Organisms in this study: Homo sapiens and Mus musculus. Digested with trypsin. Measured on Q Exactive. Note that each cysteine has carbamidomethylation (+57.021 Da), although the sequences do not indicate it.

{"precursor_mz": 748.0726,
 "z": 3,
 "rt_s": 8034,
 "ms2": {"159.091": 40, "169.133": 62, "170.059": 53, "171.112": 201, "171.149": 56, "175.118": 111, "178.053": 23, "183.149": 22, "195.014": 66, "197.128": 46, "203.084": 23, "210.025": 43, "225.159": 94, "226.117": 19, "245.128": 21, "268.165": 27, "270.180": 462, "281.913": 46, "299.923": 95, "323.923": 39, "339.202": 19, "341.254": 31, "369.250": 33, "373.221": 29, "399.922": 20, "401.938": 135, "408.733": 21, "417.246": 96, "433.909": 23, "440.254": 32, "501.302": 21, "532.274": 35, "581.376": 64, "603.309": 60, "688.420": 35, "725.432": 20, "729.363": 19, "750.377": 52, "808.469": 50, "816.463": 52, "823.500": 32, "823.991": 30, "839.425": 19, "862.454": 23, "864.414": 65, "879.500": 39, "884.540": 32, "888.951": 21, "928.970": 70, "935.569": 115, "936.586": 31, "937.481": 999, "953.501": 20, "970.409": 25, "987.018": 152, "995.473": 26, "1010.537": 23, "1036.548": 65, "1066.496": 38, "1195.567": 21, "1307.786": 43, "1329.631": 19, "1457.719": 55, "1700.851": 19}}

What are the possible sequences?
GLVVPVIRNVEAMNFADIER
Assignment confidence: almost certain

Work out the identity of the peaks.
169.133 [int. VP-CO] | 171.112 [b2] | 175.118 [y1] | 197.128 [int. VP] | 203.084 [int. AM] | 270.180 [b3] | 341.254 [a4] | 369.250 [b4] | 417.246 [y3] | 532.274 [y4] | 603.309 [y5] | 750.377 [y6] | 839.425 [y14++] | 864.414 [y7] | 888.951 [y15++] | 928.970 [y16-NH3++] | 937.481 [y16++] | 987.018 [y17++] | 1036.548 [y18++] | 1066.496 [y9]

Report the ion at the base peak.
It is y16++ at m/z 937.481: the last 16 residues (PVIRNVEAMNFADIER), charge 2+.

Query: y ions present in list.
y1, y3, y4, y5, y6, y7, y9, y14, y15, y16, y17 and y18.

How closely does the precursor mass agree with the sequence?
The expected m/z is 748.0719, making the error +0.9 ppm.

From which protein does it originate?
Dihydrolipoyllysine-residue succinyltransferase component of 2-oxoglutarate dehydrogenase complex, mitochondrial (DLST, P36957, Homo sapiens), residues 326 to 345.